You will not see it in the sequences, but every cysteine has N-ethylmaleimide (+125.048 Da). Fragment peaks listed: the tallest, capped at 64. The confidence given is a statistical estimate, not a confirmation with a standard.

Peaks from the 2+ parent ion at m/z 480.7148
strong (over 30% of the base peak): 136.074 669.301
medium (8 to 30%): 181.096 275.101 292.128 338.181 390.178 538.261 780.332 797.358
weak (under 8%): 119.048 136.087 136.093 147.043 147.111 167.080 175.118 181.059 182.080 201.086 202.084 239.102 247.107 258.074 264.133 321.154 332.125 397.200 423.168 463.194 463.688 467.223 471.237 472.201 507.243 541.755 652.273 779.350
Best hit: YQMAEYR, probability 99%
Share of listed intensity explained: 84%
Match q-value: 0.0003
Measured neutral mass: 959.415 Da
Order not shown by the fragments: none
Fragment assignments: 175.118 -> y1 +R, 338.181 -> y2 +Y, 467.223 -> y3 +E, 538.261 -> y4 +A, 669.301 -> y5 +M, 797.358 -> y6 +Q, 292.128 -> b2 +YQ, 423.168 -> b3 +M, 321.154 -> y2-17, 652.273 -> y5-17, 779.350 -> y6-18, 780.332 -> y6-17, 390.178 -> y6-18(2+), 275.101 -> b2-17, 264.133 -> a2, 472.201 -> parent-17(2+), 201.086 -> int AE, 332.125 -> int MAE, 136.074 -> imm(Y)

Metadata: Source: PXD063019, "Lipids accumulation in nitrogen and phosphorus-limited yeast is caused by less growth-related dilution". Organisms in this study: Yarrowia lipolytica and Rhodotorula toruloides. Recorded for this sample: strain: IFO0880; material: cells; method: label-free data-dependent acquisition, Orbitrap Fusion Lumos. For digestion, trypsin was used. These are HCD spectra.